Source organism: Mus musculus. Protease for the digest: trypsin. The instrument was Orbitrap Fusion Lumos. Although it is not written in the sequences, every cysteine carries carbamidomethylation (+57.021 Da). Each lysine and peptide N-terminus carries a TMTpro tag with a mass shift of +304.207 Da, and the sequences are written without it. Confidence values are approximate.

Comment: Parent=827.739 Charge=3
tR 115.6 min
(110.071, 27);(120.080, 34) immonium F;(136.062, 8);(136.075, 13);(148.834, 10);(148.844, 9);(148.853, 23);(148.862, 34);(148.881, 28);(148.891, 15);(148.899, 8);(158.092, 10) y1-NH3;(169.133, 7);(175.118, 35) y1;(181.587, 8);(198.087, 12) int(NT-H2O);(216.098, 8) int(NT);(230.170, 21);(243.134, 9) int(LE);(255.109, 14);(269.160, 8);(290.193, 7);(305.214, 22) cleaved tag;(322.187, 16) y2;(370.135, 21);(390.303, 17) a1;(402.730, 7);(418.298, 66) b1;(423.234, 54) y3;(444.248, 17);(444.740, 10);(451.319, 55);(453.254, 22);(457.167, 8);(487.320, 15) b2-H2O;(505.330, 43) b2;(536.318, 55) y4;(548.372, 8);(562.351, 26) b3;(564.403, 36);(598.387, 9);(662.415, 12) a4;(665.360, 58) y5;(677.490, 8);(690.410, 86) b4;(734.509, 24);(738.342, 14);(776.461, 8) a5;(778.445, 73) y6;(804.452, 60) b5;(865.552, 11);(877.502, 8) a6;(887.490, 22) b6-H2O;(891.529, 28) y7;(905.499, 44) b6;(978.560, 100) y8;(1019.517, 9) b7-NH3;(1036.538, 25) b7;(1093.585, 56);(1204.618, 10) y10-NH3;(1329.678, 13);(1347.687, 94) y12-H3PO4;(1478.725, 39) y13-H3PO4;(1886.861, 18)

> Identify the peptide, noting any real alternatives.
LSGQNTMGS[Phospho]QDSLLEITFR (confidence 99%)

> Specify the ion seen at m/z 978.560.
m/z 978.560 represents y8, namely the last 8 residues (SLLEITFR), charge 1+.

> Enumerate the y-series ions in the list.
y1, y2, y3, y4, y5, y6, y7 and y8.

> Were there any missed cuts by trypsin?
No missed cleavages.